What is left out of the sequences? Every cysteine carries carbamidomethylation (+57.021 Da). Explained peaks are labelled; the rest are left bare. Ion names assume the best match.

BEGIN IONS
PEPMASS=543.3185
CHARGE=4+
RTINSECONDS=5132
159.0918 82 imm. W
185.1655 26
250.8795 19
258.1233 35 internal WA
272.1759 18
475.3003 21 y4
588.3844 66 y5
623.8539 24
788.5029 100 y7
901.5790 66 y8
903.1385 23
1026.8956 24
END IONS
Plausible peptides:
1. EKDGLWAVLAWLSILATRK: tentative

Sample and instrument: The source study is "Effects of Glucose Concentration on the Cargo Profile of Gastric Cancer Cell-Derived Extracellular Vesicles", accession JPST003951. Biological source: Mus musculus. The sample: strain: GAN-KP gastric cancer cells; material: extracellular vesicles from conditioned medium. Proteins were proteolysed with trypsin. MS/MS acquired on Q Exactive.